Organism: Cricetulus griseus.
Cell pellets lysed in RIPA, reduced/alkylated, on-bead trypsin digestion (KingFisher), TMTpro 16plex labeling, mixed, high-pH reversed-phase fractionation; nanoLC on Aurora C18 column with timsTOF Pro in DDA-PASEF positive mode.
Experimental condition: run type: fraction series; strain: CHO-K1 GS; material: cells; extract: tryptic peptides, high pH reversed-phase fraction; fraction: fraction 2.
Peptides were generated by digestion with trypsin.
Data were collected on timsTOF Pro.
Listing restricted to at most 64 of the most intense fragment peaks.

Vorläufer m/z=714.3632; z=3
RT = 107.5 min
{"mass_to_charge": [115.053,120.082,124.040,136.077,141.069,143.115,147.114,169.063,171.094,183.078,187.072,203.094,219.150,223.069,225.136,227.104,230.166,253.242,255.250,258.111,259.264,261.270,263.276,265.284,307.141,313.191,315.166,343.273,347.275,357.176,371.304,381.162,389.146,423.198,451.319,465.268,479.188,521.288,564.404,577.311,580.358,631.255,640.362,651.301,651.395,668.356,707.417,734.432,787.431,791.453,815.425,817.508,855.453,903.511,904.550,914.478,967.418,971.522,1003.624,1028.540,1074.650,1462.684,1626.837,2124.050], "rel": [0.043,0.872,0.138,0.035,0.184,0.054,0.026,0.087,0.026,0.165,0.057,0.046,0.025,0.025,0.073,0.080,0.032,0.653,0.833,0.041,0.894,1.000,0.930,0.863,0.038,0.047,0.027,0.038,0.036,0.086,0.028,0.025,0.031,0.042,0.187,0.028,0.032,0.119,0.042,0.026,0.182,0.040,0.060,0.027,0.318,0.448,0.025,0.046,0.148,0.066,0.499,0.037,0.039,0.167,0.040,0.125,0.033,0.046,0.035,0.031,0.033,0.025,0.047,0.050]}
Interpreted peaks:
  451.319 y1 +K[+304.2071]
  580.358 y2 +E
  651.395 y3 +A
  855.453 y5 +GM[+15.9949]
  521.288 b2 +[+304.2071]-TD
  668.356 b3 +F
  815.425 b4 +F
  914.478 b5 +V
  971.522 b6 +G
  1028.540 b7 +G
  734.432 y4-CH4SO
  791.453 y5-CH4SO
  640.362 a3
  787.431 a4
  120.082 immonium F
Match: [+304.2071]-TDFFVGGEEGM[+15.9949]AEK[+304.2071]
Match confidence: high
Not ruled out: none found
Chemical formula: C82[13C]14H147N17[15N]4O31S; Calculated mass: 2140.0644 Da; Backbone bonds with an ion: 10 of 13; Order not shown by the fragments: T1-D2, G10-M11